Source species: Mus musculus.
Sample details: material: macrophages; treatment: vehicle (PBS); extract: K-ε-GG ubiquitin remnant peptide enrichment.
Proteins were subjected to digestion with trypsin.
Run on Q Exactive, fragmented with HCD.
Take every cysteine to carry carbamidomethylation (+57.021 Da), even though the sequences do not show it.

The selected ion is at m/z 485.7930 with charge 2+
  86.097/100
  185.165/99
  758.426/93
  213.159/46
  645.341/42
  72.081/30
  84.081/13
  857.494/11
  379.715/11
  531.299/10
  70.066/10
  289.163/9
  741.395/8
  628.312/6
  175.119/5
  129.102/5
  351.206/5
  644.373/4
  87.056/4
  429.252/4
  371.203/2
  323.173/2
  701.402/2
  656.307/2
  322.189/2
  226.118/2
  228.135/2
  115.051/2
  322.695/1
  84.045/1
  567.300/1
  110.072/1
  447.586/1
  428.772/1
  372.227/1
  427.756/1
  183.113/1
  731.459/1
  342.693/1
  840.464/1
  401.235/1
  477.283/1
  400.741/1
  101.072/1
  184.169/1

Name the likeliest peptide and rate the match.
LVLNK(+114.04)NR
Probability: 99%

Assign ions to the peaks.
175.12 = y1 +R, 289.16 = y2 +N, 531.30 = y3 +K(+114.04), 645.34 = y4 +N, 323.17 = y4++, 758.43 = y5 +L, 379.72 = y5++, 857.49 = y6 +V, 429.25 = y6++, 213.16 = b2 +LV, 628.31 = y4-NH3, 741.40 = y5-NH3, 371.20 = y5-NH3++, 840.46 = y6-NH3, 185.17 = a2, 477.28 = precursor-NH3++, 228.14 = internal LN, 72.08 = V immonium, 86.10 = L/I immonium, 87.06 = N immonium

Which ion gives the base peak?
m/z 86.097 = L/I immonium; the immonium ion of leucine or isoleucine.

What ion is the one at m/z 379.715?
The annotation at m/z 379.715 is y5++, which stands for the last 5 residues (LNKNR), charge 2+.